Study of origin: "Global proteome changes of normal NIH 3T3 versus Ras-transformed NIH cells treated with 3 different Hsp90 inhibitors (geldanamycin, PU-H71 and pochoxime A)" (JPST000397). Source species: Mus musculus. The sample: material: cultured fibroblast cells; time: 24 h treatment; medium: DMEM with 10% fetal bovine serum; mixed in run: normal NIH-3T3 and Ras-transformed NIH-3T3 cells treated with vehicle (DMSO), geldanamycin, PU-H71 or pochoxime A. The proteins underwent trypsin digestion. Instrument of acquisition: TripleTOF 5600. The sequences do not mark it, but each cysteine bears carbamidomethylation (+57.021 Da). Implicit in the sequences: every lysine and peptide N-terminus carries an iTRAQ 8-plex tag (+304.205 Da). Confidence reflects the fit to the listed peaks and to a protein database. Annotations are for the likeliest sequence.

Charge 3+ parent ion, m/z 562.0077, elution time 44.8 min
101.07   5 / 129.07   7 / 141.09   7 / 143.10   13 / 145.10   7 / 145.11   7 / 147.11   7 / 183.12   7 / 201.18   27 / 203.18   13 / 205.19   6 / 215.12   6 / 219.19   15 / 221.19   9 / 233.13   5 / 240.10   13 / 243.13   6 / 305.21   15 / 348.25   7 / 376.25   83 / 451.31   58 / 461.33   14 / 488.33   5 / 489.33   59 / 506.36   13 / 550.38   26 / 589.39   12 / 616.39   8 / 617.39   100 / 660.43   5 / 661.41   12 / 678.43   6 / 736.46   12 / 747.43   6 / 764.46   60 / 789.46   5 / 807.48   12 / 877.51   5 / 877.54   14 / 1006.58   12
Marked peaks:
- y1, 451.31
- y2, 550.38
- y3, 678.43
- y4, 807.48
- b1, 376.25
- b2, 489.33
- b3, 617.39
- b4, 764.46
- b5, 877.54
- b6, 1006.58
- y3-H2O, 660.43
- y3-NH3, 661.41
- y4-H2O, 789.46
- b4-NH3, 747.43
- a1, 348.25
- a2, 461.33
- a3, 589.39
- a4, 736.46
- whole tag, 305.21
Candidate peptides:
1. ALQFLEQVK [0.99]
Modified residues: only the fixed ones | Elemental formula: C64[13C]14H130N18[15N]2O20 | Theoretical neutral mass: 1683.0181 Da | Precursor error: -10.0 ppm | Intensity explained: 73% | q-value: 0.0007 | Taxon: Mus musculus | Stretches of unproven order: none